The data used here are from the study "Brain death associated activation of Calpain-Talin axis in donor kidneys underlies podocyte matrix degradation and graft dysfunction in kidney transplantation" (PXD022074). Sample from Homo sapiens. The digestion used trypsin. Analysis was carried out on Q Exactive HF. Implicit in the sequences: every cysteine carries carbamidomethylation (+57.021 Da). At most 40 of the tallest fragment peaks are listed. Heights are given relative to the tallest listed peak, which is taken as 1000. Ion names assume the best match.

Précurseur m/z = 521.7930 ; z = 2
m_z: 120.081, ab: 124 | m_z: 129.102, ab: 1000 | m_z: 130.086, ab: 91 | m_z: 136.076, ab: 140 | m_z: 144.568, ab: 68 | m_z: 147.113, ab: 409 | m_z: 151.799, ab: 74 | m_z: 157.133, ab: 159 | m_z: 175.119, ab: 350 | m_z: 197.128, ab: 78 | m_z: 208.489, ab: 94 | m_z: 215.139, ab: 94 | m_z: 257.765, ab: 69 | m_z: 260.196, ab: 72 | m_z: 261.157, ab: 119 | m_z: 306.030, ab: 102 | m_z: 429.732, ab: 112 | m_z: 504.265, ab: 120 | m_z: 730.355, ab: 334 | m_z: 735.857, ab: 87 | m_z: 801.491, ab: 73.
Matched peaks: 147.113 [y1 +K], 260.196 [y2 +L], 504.265 [y4 +ED], 730.355 [y6 +PE], 129.102 [y1-H2O], 130.086 [y1-NH3], 197.128 [b4-NH3 2+], 261.157 [b5-H2O 2+]
Leading candidate: KAIPEEDLK
Conf.: high
Other contenders: none
Elemental formula: C46H79N11O16 | Monoisotopic mass: 1041.5706 Da | Mass error: +0.8 ppm | Cleavages seen: 4 of 8 | From protein: Phosphatase and actin regulator 4 (PHACTR4, Q8IZ21) | Protein positions: 134-142 | Protein's organism: Homo sapiens | Observed mass: 1041.571 Da